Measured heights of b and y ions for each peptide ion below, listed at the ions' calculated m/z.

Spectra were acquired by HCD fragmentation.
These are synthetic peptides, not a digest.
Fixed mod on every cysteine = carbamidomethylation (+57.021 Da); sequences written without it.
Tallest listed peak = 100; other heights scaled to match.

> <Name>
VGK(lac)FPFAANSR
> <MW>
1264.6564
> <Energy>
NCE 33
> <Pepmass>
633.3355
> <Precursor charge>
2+
#mass | RelativeIntensity | annotation
157.097 | 1 | b2
175.119 | 2 | y1
262.151 | 1 | y2
301.171 | 2 | b5++
333.172 | 1 | y6++
357.213 | 49 | b3
376.194 | 2 | y3
381.698 | 6 | y7++
447.231 | 4 | y4
455.233 | 2 | y8++
504.282 | 2 | b4
518.268 | 7 | y5
665.337 | 7 | y6
762.389 | 100 | y7
909.458 | 31 | y8
1109.574 | 2 | y9
1166.595 | 4 | y10

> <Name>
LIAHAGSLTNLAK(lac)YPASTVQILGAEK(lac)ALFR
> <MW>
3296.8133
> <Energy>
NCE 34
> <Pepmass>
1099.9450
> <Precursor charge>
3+
#mass | RelativeIntensity | annotation
175.119 | 39 | y1
227.175 | 7 | b2
322.187 | 19 | y2
435.271 | 21 | y3
489.772 | 7 | b10++
506.309 | 27 | y4
681.891 | 7 | b13++
706.425 | 16 | y5
763.446 | 10 | b8
835.467 | 13 | y6
864.494 | 8 | b9
906.504 | 18 | y7
963.526 | 100 | y8
978.537 | 31 | b10
1076.610 | 56 | y9
1091.621 | 30 | b11
1162.658 | 42 | b12
1189.694 | 32 | y10
1317.753 | 55 | y11
1362.774 | 37 | b13
1416.821 | 11 | y12
1517.869 | 14 | y13
1525.837 | 34 | b14
1604.901 | 9 | y14
1675.938 | 7 | y15
1772.990 | 41 | y16

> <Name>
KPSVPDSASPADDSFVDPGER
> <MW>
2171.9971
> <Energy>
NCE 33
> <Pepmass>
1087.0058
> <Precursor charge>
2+
#mass | RelativeIntensity | annotation
175.119 | 10 | y1
226.155 | 7 | b2
412.255 | 11 | b4
458.236 | 100 | y4
869.436 | 6 | b9
906.432 | 9 | y8
1021.458 | 7 | y9
1304.575 | 6 | y12
1715.776 | 6 | b17
1761.756 | 10 | y17

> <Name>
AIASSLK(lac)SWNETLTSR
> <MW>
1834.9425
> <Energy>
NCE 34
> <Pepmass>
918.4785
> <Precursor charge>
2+
#mass | RelativeIntensity | annotation
175.119 | 11 | y1
185.128 | 37 | b2
256.166 | 13 | b3
262.151 | 9 | y2
343.198 | 4 | b4
363.199 | 14 | y3
430.230 | 5 | b5
476.283 | 9 | y4
543.314 | 1 | b6
577.330 | 19 | y5
706.373 | 10 | y6
743.430 | 1 | b7
820.416 | 23 | y7
1006.495 | 34 | y8
1093.527 | 100 | y9
1293.643 | 58 | y10
1406.727 | 16 | y11
1493.759 | 16 | y12
1580.792 | 14 | y13
1651.829 | 10 | y14

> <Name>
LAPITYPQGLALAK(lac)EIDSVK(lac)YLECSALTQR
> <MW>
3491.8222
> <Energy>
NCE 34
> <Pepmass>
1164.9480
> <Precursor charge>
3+
#mass | RelativeIntensity | annotation
175.119 | 39 | y1
185.128 | 6 | b2
282.181 | 16 | b3
303.178 | 34 | y2
395.265 | 5 | b4
404.225 | 100 | y3
496.313 | 8 | b5
517.309 | 52 | y4
588.346 | 29 | y5
659.376 | 23 | b6
675.378 | 35 | y6
755.437 | 5 | b14++
756.429 | 4 | b7
819.959 | 2 | b15++
884.488 | 4 | b8
941.509 | 15 | b9
964.452 | 2 | y8
1054.593 | 17 | b10
1125.630 | 19 | b11
1208.654 | 15 | b21++
1238.714 | 11 | b12
1309.751 | 10 | b13
1453.249 | 2 | b25++
1509.868 | 5 | b14
1638.910 | 4 | b15

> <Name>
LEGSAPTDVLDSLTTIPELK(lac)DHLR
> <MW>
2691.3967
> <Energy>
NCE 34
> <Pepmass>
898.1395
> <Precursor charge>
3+
#mass | RelativeIntensity | annotation
175.119 | 10 | y1
243.134 | 18 | b2
288.203 | 2 | y2
300.155 | 4 | b3
387.187 | 2 | b4
425.262 | 15 | y3
458.225 | 3 | b5
540.289 | 20 | y4
540.296 | 20 | y8++
596.838 | 2 | y9++
656.325 | 1 | b7
740.405 | 6 | y5
853.489 | 9 | y6
870.420 | 2 | b9
982.532 | 4 | y7
1079.584 | 100 | y8
1098.531 | 2 | b11
1118.097 | 2 | y19++
1185.563 | 2 | b12
1192.668 | 9 | y9
1293.716 | 12 | y10
1394.764 | 15 | y11
1507.848 | 2 | y12
1594.880 | 5 | y13
1709.907 | 6 | y14
1710.880 | 6 | b17
1822.991 | 3 | y15

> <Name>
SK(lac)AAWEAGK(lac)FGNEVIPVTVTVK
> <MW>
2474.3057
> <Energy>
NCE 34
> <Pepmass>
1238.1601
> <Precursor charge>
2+
#mass | RelativeIntensity | annotation
147.113 | 10 | y1
246.181 | 3 | y2
288.155 | 23 | b2
347.229 | 22 | y3
359.193 | 43 | b3
430.230 | 20 | b4
446.297 | 8 | y4
547.345 | 22 | y5
616.309 | 8 | b5
646.413 | 3 | y6
743.466 | 100 | y7
745.352 | 9 | b6
816.389 | 4 | b7
856.550 | 14 | y8
873.410 | 2 | b8
955.619 | 5 | y9
1073.526 | 4 | b9
1084.661 | 3 | y10
1198.704 | 4 | y11
1255.726 | 13 | y12
1277.616 | 12 | b11
1402.794 | 8 | y13
1659.932 | 6 | y15
1730.969 | 4 | y16

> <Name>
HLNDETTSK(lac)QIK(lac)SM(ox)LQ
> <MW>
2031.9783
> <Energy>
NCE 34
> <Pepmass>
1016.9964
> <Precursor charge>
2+
#mass | RelativeIntensity | annotation
147.076 | 55 | y1
251.150 | 33 | b2
260.160 | 86 | y2
407.196 | 32 | y3
480.220 | 19 | b4
494.228 | 25 | y4
609.263 | 18 | b5
811.358 | 26 | b7
898.390 | 32 | b8
1098.506 | 31 | b9
1226.565 | 100 | b10
1339.649 | 71 | b11
1539.765 | 24 | b12

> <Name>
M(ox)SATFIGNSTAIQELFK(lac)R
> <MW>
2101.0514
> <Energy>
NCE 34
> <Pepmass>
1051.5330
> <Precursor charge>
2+
#mass | RelativeIntensity | annotation
175.119 | 100 | y1
235.075 | 59 | b2
306.112 | 29 | b3
375.235 | 32 | y2
407.159 | 17 | b4
522.303 | 21 | y3
554.228 | 6 | b5
635.388 | 22 | y4
764.430 | 15 | y5
892.489 | 27 | y6
1005.573 | 18 | y7
1076.610 | 21 | y8
1177.658 | 16 | y9
1264.690 | 17 | y10
1378.733 | 24 | y11
1435.754 | 96 | y12
1548.838 | 26 | y13
1695.906 | 7 | y14

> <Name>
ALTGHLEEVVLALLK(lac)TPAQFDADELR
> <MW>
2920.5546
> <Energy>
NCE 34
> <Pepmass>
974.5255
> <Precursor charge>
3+
#mass | RelativeIntensity | annotation
175.119 | 30 | y1
185.128 | 5 | b2
288.203 | 14 | y2
417.246 | 13 | y3
475.751 | 7 | b9++
525.285 | 18 | b10++
581.280 | 11 | y10++
581.827 | 16 | b11++
593.341 | 7 | b6
603.310 | 17 | y5
617.346 | 12 | b12++
718.337 | 6 | y6
722.383 | 6 | b7
851.426 | 14 | b8
865.405 | 14 | y7
880.465 | 6 | y15++
950.494 | 42 | b9
993.464 | 11 | y8
1049.563 | 54 | b10
1064.501 | 10 | y9
1161.553 | 100 | y10
1233.684 | 43 | b12
1262.601 | 39 | y11
1346.768 | 23 | b13
1425.766 | 6 | y25++
1459.852 | 9 | b14
1462.717 | 24 | y12
1575.801 | 6 | y13